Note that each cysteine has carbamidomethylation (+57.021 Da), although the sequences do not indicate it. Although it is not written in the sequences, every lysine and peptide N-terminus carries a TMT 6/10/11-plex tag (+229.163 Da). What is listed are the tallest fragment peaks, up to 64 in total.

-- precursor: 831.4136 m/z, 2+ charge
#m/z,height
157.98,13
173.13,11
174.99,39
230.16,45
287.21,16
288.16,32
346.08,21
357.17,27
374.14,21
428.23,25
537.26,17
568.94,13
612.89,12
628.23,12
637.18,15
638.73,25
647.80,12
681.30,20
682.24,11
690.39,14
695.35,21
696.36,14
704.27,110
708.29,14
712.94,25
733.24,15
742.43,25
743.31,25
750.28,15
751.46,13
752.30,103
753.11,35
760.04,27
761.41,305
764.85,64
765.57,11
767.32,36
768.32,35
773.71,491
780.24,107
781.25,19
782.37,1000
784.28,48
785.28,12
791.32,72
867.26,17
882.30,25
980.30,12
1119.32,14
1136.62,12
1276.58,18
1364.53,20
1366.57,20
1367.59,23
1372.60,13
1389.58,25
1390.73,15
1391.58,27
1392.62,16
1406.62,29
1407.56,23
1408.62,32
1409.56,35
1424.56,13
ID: GSYQDSLRAS(+79.97)IR
Est. probability: 99%
Next best: none found
Mods: phosphorylation on S10; Calculated mass: 1660.8137 Da; Precursor error: -0.6 ppm; Share of listed intensity explained: 46%; Bond coverage: 4 of 11; Source protein: Bile salt export pump (ABCB11, O95342); Observed mass: 1660.813 Da; Order not fixed by the main ion series: G1-S2, Y3-D5, S6-S10
Labelled peaks: 174.99 (y1), 288.16 (y2), 882.30 (y7), 374.14 (b2), 780.24 (b5), 357.17 (y3-H3PO4), 428.23 (y4-H3PO4), 784.28 (y7-H3PO4), 1276.58 (b10-H3PO4), 638.73 (b10-H3PO4++), 1389.58 (b11-H3PO4), 695.35 (b11-H3PO4++), 346.08 (a2), 752.30 (a5), 782.37 (prec-H3PO4++), 781.25 (b5 13C), 785.28 (y7-H3PO4 13C), 1390.73 (b11-H3PO4 13C)

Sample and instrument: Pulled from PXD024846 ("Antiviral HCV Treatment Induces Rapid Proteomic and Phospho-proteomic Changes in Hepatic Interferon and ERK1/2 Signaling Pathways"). Taxon: Homo sapiens. Sample conditions: material: liver biopsy; clinical group: chronic hepatitis C virus infection; treatment: before and after direct-acting antiviral therapy mixed in TMT plex. Acquisition was done on Orbitrap Fusion. Fragment tolerance: 0.5 m/z.